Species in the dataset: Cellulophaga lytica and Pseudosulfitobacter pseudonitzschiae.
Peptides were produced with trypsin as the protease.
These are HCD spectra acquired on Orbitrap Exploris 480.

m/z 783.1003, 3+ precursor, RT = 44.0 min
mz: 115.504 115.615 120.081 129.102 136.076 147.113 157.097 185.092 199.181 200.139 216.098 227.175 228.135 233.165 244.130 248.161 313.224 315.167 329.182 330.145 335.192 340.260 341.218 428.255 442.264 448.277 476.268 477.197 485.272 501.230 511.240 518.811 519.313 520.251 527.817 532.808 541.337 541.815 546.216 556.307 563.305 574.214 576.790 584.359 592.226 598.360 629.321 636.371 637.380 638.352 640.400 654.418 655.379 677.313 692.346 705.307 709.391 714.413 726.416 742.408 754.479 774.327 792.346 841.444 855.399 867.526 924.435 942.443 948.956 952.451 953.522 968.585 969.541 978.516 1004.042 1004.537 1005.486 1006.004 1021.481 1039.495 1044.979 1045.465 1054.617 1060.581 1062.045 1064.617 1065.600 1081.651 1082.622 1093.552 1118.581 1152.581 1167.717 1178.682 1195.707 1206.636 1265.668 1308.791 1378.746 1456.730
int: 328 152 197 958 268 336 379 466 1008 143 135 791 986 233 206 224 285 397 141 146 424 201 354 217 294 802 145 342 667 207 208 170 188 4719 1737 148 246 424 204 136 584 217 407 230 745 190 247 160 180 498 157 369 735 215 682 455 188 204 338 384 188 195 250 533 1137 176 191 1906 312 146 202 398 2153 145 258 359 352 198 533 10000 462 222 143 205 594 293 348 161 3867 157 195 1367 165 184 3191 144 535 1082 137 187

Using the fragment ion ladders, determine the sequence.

Precursor m/z 783.1003, charge 3+, neutral mass 2346.279 Da.

Start at 19.018 (water plus a proton) and follow the y series from the C-terminus:
y1 147.113: +128.095 = K
y2 248.161: +101.048 = T
y3 335.192: +87.031 = S
y4 448.277: +113.085 = L/I
y5 563.305: +115.028 = D
y6 692.346: +129.041 = E
y8 942.443: +250.097 = tentatively C + F, or S + Y, order unknown
y9 1039.495: +97.052 = P
y10 1152.581: +113.086 = L/I
y11 1265.668: +113.087 = L/I
y12 1378.746: +113.078 = L/I
Going from the last y ion to the whole peptide (MH+): 968.54 = an unread stretch

From a start of one proton (1.007), the b ions read from the N-terminal end:
b 228.135: +227.128 = tentatively A + R, or L/I + N, or Q + V, order unknown
b 341.218: +113.083 = L/I
b 442.264: +101.046 = T
b 556.307: +114.043 = N
b 655.379: +99.072 = V
b 726.416: +71.037 = A
b 841.444: +115.028 = D
b 969.541: +128.097 = K
b 1082.622: +113.081 = L/I
b 1195.707: +113.085 = L/I
b 1308.791: +113.084 = L/I

Combined: {227.128}LTNVADKLLLP{250.097}EDLSTK. These steps give only the mass of each gap. L is written for L/I.

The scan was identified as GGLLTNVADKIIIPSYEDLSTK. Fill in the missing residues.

GGL weighs 227.127, for the gap of 227.128.
SY weighs 250.095, for the gap of 250.097.
Calculated mass 2346.268 Da; observed 2346.279 Da.

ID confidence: secure, 99%
Fragment assignments: y1 147.11, y2 248.16, y3 335.19, y4 448.28, y5 563.31, y6 692.35, y8 942.44, y9 1039.50, y9^2 520.25, y10 1152.58, y10^2 576.79, y11 1265.67, y12 1378.75, y17^2 953.52, y18^2 1004.04, y19^2 1060.58, b3 228.14, b4 341.22, b5 442.26, b6 556.31, b7 655.38, b8 726.42, b9 841.44, b10 969.54, b10^2 485.27, b11 1082.62, b11^2 541.82, b12 1195.71, b12^2 598.36, b13 1308.79, y1-18 129.10, y8-18 924.44, y9-18 1021.48, b7-17 638.35, b8-17 709.39, b10-18^2 476.27, b11-18 1064.62, b11-17 1065.60, b11-18^2 532.81, b12-17 1178.68, a3 200.14, a4 313.22, a12 1167.72, int(PS-28) 157.10, int(PS) 185.09, int(LL-28) 199.18, int(TN) 216.10, int(LL) 227.18, int(DK) 244.13, int(TNV) 315.17, int(LTN) 329.18, int(III) 340.26, int(PSYE) 477.20, int(PSYED) 592.23, int(PSYEDL) 705.31, immonium Y 136.08, y18^2 13C 1004.54